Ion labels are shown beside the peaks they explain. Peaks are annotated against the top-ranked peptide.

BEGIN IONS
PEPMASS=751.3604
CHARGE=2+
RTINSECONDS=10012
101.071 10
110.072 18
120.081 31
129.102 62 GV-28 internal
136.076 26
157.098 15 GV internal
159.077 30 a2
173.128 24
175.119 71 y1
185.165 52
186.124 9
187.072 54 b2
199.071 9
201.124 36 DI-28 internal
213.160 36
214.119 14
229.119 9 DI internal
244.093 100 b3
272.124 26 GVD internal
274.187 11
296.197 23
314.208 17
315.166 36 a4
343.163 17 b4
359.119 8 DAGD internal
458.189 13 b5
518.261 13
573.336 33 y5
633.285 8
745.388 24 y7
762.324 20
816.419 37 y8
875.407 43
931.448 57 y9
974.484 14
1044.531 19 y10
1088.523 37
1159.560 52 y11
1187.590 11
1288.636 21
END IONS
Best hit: DAGVDIDAGDALVDR
Match confidence: secure, 99%
Mods: none | Monoisotopic mass: 1500.7056 Da | Precursor mass error: +0.4 ppm | Share of listed intensity explained: 61% | Bond coverage: 9 of 14 | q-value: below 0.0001 | Protein: Phosphoribosylformylglycinamidine cyclo-ligase (purM, Q7WG60) | Location: 13-27 | Residues the ladder does not order: D1-A2, G9-D10, A11-D14
Probable co-eluting peptide: LVTVNVLEDDEVR, charge 2, m/z 750.90; its peaks: b2 = 213.160, y2 = 274.187, b3 = 314.208, y4 = 518.261, y5 = 633.285, y6 = 762.324, y7 = 875.407, y8 = 974.484, y9 = 1088.523, y10 = 1187.590, y11 = 1288.636

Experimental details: The sample was obtained from Bordetella bronchiseptica. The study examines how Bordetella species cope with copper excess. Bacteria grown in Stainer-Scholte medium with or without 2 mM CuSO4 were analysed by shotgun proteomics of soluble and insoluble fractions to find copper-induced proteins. The sample: material: cells; medium: Stainer-Scholte medium. Digestion enzyme: trypsin. Acquired on Q Exactive.